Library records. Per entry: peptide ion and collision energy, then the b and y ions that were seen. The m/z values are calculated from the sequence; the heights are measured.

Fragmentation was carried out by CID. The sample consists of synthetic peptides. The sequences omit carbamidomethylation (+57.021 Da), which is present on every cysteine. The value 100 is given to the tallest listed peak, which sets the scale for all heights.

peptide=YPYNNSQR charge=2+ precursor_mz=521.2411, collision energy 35
<peaks>
[175.119,2] [y1]
[261.123,10] [b2]
[303.178,2] [y2]
[390.210,9] [y3]
[391.183,11] [y6++]
[424.187,5] [b3]
[439.709,100] [y7++]
[504.252,31] [y4]
[538.230,2] [b4]
[618.295,22] [y5]
[652.273,2] [b5]
[781.359,33] [y6]
[878.411,7] [y7]
</peaks>

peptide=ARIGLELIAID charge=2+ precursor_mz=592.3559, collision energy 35
<peaks>
[247.129,5] [y2]
[318.166,4] [y3]
[431.250,2] [y4]
[433.777,4] [b8++]
[469.295,53] [b9++]
[511.335,9] [b5]
[525.837,100] [b10++]
[544.334,2] [y5]
[556.837,3] [y10++]
[640.378,1] [b6]
[753.462,4] [b7]
[786.461,1] [y7]
[866.546,17] [b8]
[937.583,30] [b9]
[956.566,2] [y9]
</peaks>

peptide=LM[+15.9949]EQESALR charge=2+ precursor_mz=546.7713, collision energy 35
<peaks>
[175.119,4] [y1]
[261.127,19] [b2]
[288.203,6] [y2]
[359.240,7] [y3]
[390.169,8] [b3]
[446.272,19] [y4]
[490.229,28] [y8++]
[518.228,7] [b4]
[575.315,21] [y5]
[647.271,7] [b5]
[703.373,21] [y6]
[734.303,2] [b6]
[805.340,3] [b7]
[832.416,100] [y7]
[918.424,5] [b8]
[979.451,2] [y8]
</peaks>

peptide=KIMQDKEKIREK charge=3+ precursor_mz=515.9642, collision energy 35
<peaks>
[337.221,6] [y5++]
[372.707,1] [b6++]
[373.227,3] [b3]
[401.743,13] [y6++]
[432.257,4] [y3]
[437.229,1] [b7++]
[465.790,72] [y7++]
[501.285,17] [b4]
[523.304,4] [y8++]
[545.341,13] [y4]
[557.818,4] [b9++]
[587.333,7] [y9++]
[616.312,29] [b5]
[635.869,7] [b10++]
[652.853,58] [y10++]
[673.436,7] [y5]
[700.390,41] [b11++]
[709.395,100] [y11++]
[744.407,6] [b6]
[802.478,7] [y6]
[873.450,3] [b7]
[930.573,4] [y7]
</peaks>

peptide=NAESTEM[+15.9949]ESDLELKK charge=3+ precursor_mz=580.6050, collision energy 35
<peaks>
[186.087,5] [b2]
[315.130,4] [b3]
[315.713,1] [y5++]
[481.264,1] [y8++]
[554.781,3] [y9++]
[619.303,6] [y10++]
[669.826,9] [y11++]
[713.343,49] [y12++]
[777.864,100] [y13++]
[779.288,16] [b7]
[813.382,9] [y14++]
</peaks>